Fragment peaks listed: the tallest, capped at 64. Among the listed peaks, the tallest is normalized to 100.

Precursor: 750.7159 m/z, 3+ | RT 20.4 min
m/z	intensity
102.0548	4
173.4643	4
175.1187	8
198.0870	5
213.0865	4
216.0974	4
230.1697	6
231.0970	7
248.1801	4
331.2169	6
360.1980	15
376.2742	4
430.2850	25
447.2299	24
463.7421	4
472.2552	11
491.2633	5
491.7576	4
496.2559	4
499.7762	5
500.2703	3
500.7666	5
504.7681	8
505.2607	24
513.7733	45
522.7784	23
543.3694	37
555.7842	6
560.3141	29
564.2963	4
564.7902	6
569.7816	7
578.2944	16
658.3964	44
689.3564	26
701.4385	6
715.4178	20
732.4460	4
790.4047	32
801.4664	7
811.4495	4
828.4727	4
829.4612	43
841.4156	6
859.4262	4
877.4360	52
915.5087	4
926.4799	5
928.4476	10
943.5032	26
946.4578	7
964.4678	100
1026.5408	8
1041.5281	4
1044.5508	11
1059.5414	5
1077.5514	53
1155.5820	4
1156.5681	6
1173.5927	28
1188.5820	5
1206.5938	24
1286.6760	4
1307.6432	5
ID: [+229.1629]-TVLDGNNTELSSTELSGGAR
Match probability: 0.99
Other candidates: none
Modified residues: a TMT 6/10/11-plex tag on the N-terminus; Elemental formula: C89[13C]4H157N26[15N]O37; Calculated mass: 2249.1338 Da; Precursor mass error: -3.5 ppm; Backbone bonds with an ion: 17 of 19; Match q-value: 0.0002; Protein: Vacuolar protein sorting-associated protein 1 (CTHT_0061810, G0SFF0); Protein's organism: Chaetomium thermophilum; Neutral mass: 2249.126 Da; Order not shown by the fragments: G17-A19
Peak labels: y10 = 964.4678, y11 = 1077.5514, y9 = 877.4360, b4 = 658.3964, b6 = 829.4612, b3 = 543.3694, y8 = 790.4047, y6 = 560.3141, b9 = 1173.5927, y7 = 689.3564, b7 = 943.5032, b2 = 430.2850, y5 = 447.2299, y12 = 1206.5938, b5 = 715.4178, y4 = 360.1980, b8 = 1044.5508, y1 = 175.1187, b8-H2O = 1026.5408, internal TE = 231.0970, y10-H2O = 946.4578, a6 = 801.4664, b9-NH3 = 1156.5681, intact tag = 230.1697, b1 = 331.2169, y11-H2O = 1059.5414, internal NT-H2O = 198.0870, y13 = 1307.6432, y12-H2O = 1188.5820, b7-NH3 = 926.4799, internal TE-H2O = 213.0865, y9-H2O = 859.4262, internal NT = 216.0974, b6-H2O = 811.4495, b9-H2O = 1155.5820, immonium E = 102.0548, b10 = 1286.6760, a7 = 915.5087

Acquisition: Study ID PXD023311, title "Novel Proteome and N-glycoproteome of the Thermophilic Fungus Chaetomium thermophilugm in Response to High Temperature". Organism of origin: Thermochaetoides thermophila. Conditions of this sample: strain: CGMCC 3.17990; material: mycelium; medium: CCM medium; time: 3 days growth; temperature: 30, 50 and 55 °C mixed in one TMT set; fraction: 9. Digestion protease: trypsin. Measured on Q Exactive Plus (HCD).